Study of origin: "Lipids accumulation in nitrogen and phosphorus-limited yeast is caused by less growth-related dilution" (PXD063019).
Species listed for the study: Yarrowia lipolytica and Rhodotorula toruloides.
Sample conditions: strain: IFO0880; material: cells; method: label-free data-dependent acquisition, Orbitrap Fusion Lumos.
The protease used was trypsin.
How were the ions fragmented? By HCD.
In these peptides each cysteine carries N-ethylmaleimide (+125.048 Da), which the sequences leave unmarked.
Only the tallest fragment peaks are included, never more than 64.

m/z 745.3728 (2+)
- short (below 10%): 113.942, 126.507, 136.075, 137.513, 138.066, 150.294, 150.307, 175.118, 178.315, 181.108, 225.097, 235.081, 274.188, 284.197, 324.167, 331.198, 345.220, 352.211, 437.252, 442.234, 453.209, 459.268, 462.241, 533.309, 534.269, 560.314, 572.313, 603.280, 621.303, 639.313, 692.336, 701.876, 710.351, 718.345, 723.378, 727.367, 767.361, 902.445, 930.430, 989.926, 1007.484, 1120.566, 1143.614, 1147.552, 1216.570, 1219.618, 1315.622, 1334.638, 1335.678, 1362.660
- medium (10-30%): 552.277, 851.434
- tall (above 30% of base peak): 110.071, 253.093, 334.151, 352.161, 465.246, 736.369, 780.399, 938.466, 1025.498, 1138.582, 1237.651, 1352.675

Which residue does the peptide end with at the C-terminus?
Arginine (R)

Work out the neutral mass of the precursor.
Applying (m/z − 1.00728) × 2 yields 1488.731 Da.

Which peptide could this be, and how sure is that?
HDVLSSAGYTNAVR, probability 99%

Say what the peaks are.
1025.498: y10; 253.093: b2; 1237.651: y12; 1138.582: y11; 1352.675: y13; 352.161: b3; 110.071: imm. H; 938.466: y9; 780.399: y7; 465.246: b4; 334.151: b3-H2O; 736.369: parent-H2O++; 851.434: y8; 552.277: b5; 175.118: y1; 437.252: a4; 710.351: b7; 534.269: b5-H2O; 560.314: y5; 692.336: b7-H2O; 235.081: b2-H2O; 723.378: y6; 1007.484: y10-H2O; 639.313: b6; 930.430: b9; 621.303: b6-H2O; 324.167: a3; 1315.622: b13; 1120.566: y11-H2O; 274.188: y2; 136.075: imm. Y; 767.361: b8; 459.268: y4; 225.097: a2; 345.220: y3

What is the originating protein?
Ribosome 60S biogenesis N-terminal-domain containing protein (FGENESH: predicted gene_10.291, A0A0K3CKV2, Rhodotorula toruloides), residues 952 to 965; number of other genes with the same peptide: 1.

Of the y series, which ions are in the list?
y1, y2, y3, y4, y5, y6, y7, y8, y9, y10, y11, y12 and y13.

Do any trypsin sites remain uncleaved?
None present.